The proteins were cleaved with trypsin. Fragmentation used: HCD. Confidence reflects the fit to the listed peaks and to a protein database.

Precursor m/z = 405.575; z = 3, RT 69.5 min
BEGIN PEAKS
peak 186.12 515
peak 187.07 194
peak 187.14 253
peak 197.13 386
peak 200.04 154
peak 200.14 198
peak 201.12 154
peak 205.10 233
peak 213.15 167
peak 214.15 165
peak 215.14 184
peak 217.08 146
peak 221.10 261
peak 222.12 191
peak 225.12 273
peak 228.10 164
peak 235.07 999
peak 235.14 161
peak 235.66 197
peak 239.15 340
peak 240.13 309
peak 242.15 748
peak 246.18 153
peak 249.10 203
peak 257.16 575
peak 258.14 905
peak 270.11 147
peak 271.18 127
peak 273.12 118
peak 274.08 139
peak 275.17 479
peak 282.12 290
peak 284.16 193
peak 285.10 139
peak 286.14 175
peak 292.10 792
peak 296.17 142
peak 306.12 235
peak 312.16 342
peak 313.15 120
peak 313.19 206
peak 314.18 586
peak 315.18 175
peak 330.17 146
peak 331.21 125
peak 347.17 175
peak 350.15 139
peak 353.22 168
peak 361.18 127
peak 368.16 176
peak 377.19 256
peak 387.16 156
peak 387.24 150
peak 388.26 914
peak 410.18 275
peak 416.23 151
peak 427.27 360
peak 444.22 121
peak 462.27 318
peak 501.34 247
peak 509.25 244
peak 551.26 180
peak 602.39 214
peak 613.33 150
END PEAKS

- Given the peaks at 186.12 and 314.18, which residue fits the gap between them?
  Observed difference: 128.06. Matching residue: glutamine (Q). Residue mass: 128.06.

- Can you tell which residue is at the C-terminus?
  Lysine, written K.

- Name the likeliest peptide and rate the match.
    GKQIADTIIQK 0.99

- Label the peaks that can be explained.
  186.12 b_2+, 257.16 y_2-H2O+, 258.14 y_2-NH3+, 275.17 y_2+, 296.17 b_3-H2O+, 312.16 DTI-H2O internal, 313.19 QIA internal, 314.18 b_3+, 330.17 DTI internal, 388.26 y_3+, 427.27 b_4+, 462.27 b_9-NH3++, 501.34 y_4+, 602.39 y_5+, 613.33 b_6+

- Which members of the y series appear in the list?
  y2, y3, y4 and y5.

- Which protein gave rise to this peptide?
  magnesium chelatase (CT1955, H2VFJ5), residues 921 to 931.

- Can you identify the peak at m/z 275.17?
  Ion: y_2+. m/z: 275.17. Corresponds to the last 2 residues (QK), charge 1+.